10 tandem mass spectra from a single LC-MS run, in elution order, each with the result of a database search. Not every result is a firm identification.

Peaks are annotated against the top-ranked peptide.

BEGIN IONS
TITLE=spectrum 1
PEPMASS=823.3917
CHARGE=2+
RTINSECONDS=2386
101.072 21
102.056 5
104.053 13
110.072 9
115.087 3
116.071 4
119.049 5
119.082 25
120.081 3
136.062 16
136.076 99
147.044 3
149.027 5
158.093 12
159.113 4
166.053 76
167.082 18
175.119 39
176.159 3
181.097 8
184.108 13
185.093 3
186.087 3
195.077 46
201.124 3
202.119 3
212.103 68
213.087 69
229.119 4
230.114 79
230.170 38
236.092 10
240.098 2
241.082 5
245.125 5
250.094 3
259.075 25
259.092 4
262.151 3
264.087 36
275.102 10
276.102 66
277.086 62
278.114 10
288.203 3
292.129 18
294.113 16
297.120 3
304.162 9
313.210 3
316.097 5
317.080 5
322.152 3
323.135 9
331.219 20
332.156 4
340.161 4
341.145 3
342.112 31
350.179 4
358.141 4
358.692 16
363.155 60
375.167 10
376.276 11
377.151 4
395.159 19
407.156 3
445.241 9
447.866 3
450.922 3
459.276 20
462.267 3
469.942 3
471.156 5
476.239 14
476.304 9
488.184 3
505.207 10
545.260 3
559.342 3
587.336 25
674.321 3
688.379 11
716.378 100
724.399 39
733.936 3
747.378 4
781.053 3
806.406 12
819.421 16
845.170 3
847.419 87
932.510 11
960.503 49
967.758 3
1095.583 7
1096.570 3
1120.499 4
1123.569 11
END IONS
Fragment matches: 166.053 = y1 +M[+15.9949]; 294.113 = y2 +Q; 395.159 = y3 +T; 331.219 = b1 +[+229.1629]-T; 459.276 = b2 +Q; 587.336 = b3 +Q; 716.378 = b4 +E; 847.419 = b5 +M; 960.503 = b6 +L; 1123.569 = b7 +Y; 230.114 = y2-64; 276.102 = y2-18; 277.086 = y2-17; 377.151 = y3-18; 505.207 = y4-18; 559.342 = a3; 688.379 = a4; 819.421 = a5; 932.510 = a6; 101.072 = imm Q; 102.056 = imm E; 104.053 = imm M; 136.076 = imm Y; 230.170 = cleaved tag
Candidate peptides: {"[+229.1629]-TQQEMLYQTQM[+15.9949]": "secure"}
Neutral mass: 1644.769 Da; Residues the ladder does not order: none

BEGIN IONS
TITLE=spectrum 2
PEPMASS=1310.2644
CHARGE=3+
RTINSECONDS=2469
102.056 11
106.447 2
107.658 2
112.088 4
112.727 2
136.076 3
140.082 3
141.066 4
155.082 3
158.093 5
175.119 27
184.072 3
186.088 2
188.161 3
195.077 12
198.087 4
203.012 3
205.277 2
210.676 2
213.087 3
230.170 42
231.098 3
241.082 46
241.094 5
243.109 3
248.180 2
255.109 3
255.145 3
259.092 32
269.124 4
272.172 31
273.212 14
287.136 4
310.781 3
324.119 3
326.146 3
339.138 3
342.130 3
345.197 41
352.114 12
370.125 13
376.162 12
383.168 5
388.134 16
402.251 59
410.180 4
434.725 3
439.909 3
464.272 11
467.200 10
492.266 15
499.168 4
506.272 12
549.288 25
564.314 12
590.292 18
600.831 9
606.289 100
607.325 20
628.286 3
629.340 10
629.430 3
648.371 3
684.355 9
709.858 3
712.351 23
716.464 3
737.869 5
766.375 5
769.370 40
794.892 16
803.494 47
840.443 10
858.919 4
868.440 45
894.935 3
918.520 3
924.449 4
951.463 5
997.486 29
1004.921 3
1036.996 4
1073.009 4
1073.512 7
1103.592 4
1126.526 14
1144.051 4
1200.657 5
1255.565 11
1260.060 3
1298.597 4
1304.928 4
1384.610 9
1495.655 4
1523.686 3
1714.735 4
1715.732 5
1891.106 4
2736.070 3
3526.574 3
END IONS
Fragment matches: 175.119 = y1 +R; 272.172 = y2 +P; 629.430 = y3 +K[+229.1629]; 716.464 = y4 +S; 803.494 = y5 +S; 402.251 = y5^2; 918.520 = y6 +D; 1103.592 = y9 +GGA; 1200.657 = y10 +P; 600.831 = y10^2; 629.340 = y11^2 +G; 737.869 = y13^2 +GC[+57.0215]; 766.375 = y14^2 +G; 794.892 = y15^2 +G; 858.919 = y17^2 +GA; 951.463 = y20^2 +GGA; 1036.996 = y23^2 +GGG; 345.197 = b1 +[+229.1629]-D; 492.266 = b2 +F; 549.288 = b3 +G; 712.351 = b4 +Y; 769.370 = b5 +G; 868.440 = b6 +V; 997.486 = b7 +E; 1126.526 = b8 +E; 1255.565 = b9 +E; 1384.610 = b10 +E; 158.093 = y1-17; 255.145 = y2-17; 1495.655 = b11-18; 464.272 = a2; 684.355 = a4; 840.443 = a6; 155.082 = internal GP; 186.088 = internal AGG; 231.098 = internal EE-28; 241.082 = internal EE-18; 243.109 = internal AGGG; 259.092 = internal EE; 269.124 = internal GPGG; 370.125 = internal EEE-18; 388.134 = internal EEE; 102.056 = imm E; 112.088 = imm R-17; 136.076 = imm Y; 230.170 = cleaved tag
Candidate peptides: {"[+229.1629]-DFGYGVEEEEEEAAAGGGGGAGAGGGC[+57.0215]GPGGADSSK[+229.1629]PR at M+1": "secure"}
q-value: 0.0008; Neutral mass: 3927.771 Da (M+1 peak); Residues the ladder does not order: E11-A15, G19-A21, G22-A23, G26-C27, G30-A32

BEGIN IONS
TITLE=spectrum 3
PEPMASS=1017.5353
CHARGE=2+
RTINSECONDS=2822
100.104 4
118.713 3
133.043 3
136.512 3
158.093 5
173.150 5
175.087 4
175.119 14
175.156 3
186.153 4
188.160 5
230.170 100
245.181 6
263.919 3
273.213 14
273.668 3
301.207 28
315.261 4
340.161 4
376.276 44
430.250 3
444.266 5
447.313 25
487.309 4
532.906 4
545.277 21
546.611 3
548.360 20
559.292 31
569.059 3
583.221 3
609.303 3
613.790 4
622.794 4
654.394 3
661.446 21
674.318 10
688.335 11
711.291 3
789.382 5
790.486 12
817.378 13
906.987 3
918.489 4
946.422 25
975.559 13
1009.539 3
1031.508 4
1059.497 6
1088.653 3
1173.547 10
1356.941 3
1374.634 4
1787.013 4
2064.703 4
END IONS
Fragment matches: 376.276 = y1 +K[+229.1629]; 447.313 = y2 +A; 548.360 = y3 +T; 661.446 = y4 +L; 790.486 = y5 +E; 975.559 = y7 +NA; 1088.653 = y8 +I; 301.207 = b1 +[+229.1629]-A; 444.266 = b2 +E[+14.0157]; 559.292 = b3 +D; 688.335 = b4 +E; 817.378 = b5 +E; 946.422 = b6 +E; 1059.497 = b7 +I; 1173.547 = b8 +N; 273.213 = a1; 789.382 = a5; 1031.508 = a7; 230.170 = cleaved tag
Candidate peptides: {"[+229.1629]-AE[+14.0157]DEEEINAELTAK[+229.1629]": "uncertain", "[+229.1629]-AEDE[+14.0157]EEINAELTAK[+229.1629]": "outside chance", "[+229.1629]-AEDEE[+14.0157]EINAELTAK[+229.1629]": "outside chance", "[+229.1629]-AED[+14.0157]EEEINAELTAK[+229.1629]": "outside chance"}
Neutral mass: 2033.056 Da

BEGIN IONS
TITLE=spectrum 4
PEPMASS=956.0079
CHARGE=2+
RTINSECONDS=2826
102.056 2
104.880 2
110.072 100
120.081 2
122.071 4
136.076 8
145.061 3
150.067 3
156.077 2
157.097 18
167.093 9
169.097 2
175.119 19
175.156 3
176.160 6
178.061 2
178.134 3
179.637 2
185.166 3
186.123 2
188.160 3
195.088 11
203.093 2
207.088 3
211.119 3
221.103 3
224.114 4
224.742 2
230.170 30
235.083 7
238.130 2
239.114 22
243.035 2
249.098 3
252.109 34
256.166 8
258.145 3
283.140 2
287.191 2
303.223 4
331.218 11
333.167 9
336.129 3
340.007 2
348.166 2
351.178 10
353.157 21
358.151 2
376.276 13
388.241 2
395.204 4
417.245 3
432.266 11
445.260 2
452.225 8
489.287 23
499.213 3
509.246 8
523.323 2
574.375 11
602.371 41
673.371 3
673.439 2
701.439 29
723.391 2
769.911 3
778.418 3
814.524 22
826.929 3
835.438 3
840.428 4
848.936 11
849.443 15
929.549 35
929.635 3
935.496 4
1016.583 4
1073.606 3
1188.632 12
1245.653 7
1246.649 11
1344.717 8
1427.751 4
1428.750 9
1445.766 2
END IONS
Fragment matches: 331.218 = b1 +[+229.1629]-T; 432.266 = b2 +T; 489.287 = b3 +G; 602.371 = b4 +I; 701.439 = b5 +V; 814.524 = b6 +L; 929.549 = b7 +D; 1016.583 = b8 +S; 1073.606 = b9 +G; 1188.632 = b10 +D; 1245.653 = b11 +G; 1344.717 = b12 +V; 1445.766 = b13 +T; 848.936 = b15^2 +HN; 1427.751 = b13-18; 840.428 = b15-17^2; 303.223 = a1; 574.375 = a4; 145.061 = internal SG; 157.097 = internal GV; 211.119 = internal TH-28; 221.103 = internal TH-18; 224.114 = internal HN-28; 239.114 = internal TH; 252.109 = internal HN; 258.145 = internal GVT; 351.178 = internal HNV; 353.157 = internal THN; 395.204 = internal GVTH; 452.225 = internal VTHN; 110.072 = imm H; 230.170 = cleaved tag; 849.443 = b15^2 iso1; 1246.649 = b11 iso1
Candidate peptides: {"[+229.1629]-TTGIVLDSGDGVTHNVP": "secure"}
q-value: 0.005; Neutral mass: 1910.001 Da; Residues the ladder does not order: H14-N15, V16-P17

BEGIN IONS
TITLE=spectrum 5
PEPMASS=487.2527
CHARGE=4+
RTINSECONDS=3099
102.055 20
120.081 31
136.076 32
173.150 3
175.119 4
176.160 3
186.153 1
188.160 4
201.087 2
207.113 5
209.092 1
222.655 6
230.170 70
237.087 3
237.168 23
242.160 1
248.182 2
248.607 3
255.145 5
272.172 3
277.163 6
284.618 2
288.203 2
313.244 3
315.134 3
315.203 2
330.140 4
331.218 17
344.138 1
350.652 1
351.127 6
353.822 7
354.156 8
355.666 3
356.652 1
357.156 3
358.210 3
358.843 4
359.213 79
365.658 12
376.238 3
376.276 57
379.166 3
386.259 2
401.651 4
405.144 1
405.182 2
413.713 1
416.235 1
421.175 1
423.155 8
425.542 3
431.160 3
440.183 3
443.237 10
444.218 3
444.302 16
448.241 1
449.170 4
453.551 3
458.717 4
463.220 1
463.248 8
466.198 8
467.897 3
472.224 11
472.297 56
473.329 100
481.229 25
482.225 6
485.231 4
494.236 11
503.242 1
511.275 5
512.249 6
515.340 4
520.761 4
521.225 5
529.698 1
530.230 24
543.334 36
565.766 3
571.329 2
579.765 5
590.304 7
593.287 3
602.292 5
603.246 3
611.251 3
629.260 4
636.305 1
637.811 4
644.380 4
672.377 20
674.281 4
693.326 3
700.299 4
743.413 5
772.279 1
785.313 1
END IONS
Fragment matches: nothing assigned
Candidate peptides: unknown
Neutral mass: 1944.982 Da

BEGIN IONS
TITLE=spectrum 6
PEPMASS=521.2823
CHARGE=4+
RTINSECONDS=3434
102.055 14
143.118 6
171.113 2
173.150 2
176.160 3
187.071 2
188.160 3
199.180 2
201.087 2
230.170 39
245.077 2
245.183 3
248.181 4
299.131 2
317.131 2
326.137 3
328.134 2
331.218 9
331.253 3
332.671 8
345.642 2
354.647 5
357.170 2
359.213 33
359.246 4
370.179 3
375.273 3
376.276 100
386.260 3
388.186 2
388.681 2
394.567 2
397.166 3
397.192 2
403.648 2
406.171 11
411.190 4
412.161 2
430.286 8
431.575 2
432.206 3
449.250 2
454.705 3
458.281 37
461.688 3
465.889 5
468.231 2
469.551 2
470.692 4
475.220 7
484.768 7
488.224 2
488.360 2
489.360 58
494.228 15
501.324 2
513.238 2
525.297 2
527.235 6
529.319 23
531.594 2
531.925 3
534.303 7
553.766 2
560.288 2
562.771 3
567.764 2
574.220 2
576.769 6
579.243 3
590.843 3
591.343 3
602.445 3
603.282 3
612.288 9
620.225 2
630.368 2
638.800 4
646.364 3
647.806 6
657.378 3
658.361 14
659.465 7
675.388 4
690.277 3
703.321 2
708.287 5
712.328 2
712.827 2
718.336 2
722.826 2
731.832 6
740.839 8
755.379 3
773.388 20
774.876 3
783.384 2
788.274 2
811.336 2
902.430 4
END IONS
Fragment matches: nothing assigned
Candidate peptides: no reliable match
Neutral mass: 2081.100 Da

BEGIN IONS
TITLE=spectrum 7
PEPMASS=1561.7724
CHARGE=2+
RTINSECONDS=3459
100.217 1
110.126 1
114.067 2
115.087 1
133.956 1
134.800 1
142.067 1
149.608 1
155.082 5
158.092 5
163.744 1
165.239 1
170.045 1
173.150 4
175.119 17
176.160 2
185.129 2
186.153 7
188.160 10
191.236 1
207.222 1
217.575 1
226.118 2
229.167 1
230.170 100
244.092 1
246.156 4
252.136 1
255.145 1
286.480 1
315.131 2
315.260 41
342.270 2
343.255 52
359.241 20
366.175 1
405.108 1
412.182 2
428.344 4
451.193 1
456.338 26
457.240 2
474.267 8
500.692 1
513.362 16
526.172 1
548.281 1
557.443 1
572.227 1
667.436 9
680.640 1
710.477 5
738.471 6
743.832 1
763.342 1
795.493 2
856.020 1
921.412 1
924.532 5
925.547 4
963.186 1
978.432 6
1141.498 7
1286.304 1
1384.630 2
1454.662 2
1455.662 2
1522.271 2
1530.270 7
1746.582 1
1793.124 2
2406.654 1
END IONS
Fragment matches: 175.119 = y1 +R; 246.156 = y2 +A; 359.241 = y3 +I; 474.267 = y4 +D; 763.342 = y6 +C[+57.0215]E; 921.412 = y8 +AS; 978.432 = y9 +G; 1141.498 = y10 +Y; 1454.662 = y13 +ALE; 343.255 = b1 +[+229.1629]-I; 456.338 = b2 +L; 513.362 = b3 +G; 667.436 = b5 +PG; 738.471 = b6 +A; 795.493 = b7 +G; 924.532 = b8 +E; 158.092 = y1-17; 457.240 = y4-17; 315.260 = a1; 428.344 = a2; 710.477 = a6; 155.082 = internal GP; 185.129 = internal AL; 226.118 = internal PGA; 244.092 = internal NE; 315.131 = internal NEA; 405.108 = internal C[+57.0215]ED; 412.182 = internal PGAGE; 230.170 = cleaved tag; 1455.662 = y13 iso1
Candidate peptides: {"[+229.1629]-ILGPGAGEM[+15.9949]VNEAALALEYGASC[+57.0215]EDIAR": "secure"}
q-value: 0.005; Neutral mass: 3121.530 Da; Residues the ladder does not order: P4-G5, M9-L15, A16-E18, A21-S22, C23-E24

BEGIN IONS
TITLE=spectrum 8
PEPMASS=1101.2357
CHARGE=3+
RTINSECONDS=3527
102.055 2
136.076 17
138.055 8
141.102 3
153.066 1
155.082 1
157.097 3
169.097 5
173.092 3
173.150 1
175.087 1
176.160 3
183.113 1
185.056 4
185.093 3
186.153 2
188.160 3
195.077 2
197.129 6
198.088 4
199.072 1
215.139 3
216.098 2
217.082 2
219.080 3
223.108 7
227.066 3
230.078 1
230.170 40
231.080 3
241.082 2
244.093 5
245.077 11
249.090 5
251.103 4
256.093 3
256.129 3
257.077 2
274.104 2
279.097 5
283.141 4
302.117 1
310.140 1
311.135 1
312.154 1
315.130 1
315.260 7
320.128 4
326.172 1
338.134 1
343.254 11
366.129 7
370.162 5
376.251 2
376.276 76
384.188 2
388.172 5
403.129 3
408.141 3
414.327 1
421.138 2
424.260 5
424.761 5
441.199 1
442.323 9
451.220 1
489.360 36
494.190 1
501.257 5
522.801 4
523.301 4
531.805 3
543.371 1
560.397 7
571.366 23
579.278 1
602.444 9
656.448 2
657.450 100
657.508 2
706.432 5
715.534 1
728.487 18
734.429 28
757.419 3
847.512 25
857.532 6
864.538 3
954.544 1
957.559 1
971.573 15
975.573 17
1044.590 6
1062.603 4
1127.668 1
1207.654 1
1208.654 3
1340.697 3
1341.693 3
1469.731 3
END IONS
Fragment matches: nothing assigned
Candidate peptides: unassigned
Neutral mass: 3300.685 Da

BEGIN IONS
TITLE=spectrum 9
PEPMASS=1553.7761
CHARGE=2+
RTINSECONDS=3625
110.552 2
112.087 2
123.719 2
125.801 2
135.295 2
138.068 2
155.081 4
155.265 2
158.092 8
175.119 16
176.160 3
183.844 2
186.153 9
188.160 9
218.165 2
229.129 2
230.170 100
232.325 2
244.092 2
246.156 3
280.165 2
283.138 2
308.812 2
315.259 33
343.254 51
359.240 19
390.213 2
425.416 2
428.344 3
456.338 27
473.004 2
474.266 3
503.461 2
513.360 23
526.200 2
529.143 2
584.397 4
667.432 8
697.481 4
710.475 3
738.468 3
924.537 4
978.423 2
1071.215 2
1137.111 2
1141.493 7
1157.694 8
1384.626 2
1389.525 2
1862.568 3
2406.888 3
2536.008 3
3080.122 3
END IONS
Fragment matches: 175.119 = y1 +R; 246.156 = y2 +A; 359.240 = y3 +I; 474.266 = y4 +D; 978.423 = y9; 1141.493 = y10 +Y; 343.254 = b1 +[+229.1629]-I; 456.338 = b2 +L; 513.360 = b3 +G; 667.432 = b5 +PG; 738.468 = b6 +A; 924.537 = b8 +GE; 158.092 = y1-17; 229.129 = y2-17; 315.259 = a1; 428.344 = a2; 710.475 = a6; 155.081 = internal GP; 244.092 = internal NE; 283.138 = internal GPGA; 112.087 = imm R-17; 230.170 = cleaved tag
Candidate peptides: {"[+229.1629]-ILGPGAGEMVNEAALALEYGASC[+57.0215]EDIAR": "probable"}
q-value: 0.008; Neutral mass: 3105.538 Da; Residues the ladder does not order: P4-G5, G7-E8, M9-E18, G20-E24

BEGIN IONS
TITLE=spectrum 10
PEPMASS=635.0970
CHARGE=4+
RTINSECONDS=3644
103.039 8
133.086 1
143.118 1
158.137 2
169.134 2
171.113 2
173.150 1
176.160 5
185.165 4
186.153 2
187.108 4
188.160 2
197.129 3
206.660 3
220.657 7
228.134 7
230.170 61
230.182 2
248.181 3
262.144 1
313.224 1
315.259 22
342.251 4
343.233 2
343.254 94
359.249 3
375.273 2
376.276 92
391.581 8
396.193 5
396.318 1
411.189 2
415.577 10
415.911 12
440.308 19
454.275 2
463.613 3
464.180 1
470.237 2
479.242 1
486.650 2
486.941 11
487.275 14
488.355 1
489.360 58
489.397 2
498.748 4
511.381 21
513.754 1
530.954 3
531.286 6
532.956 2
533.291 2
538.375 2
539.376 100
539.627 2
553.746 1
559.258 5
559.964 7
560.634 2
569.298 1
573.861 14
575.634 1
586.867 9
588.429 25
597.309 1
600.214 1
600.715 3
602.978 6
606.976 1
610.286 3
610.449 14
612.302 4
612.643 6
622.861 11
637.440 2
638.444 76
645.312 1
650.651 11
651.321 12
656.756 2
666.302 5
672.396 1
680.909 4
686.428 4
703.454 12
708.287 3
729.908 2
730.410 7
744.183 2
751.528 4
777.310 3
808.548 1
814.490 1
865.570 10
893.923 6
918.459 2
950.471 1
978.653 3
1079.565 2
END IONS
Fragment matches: nothing assigned
Candidate peptides: none found
Neutral mass: 2536.359 Da

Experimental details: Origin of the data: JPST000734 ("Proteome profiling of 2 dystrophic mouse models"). The sample was obtained from Mus musculus. Experimental condition: strain: C57BL/6 background; material: tibialis anterior muscle; health: mixed: healthy and Duchenne muscular dystrophy models; time: 80 weeks of age; multiplexed genotypes: wild type, mdx, mdx52 (3 mice each); fraction: IEF fraction 12. Digestion: trypsin. The spectra come from Q Exactive, and fragmentation was by HCD.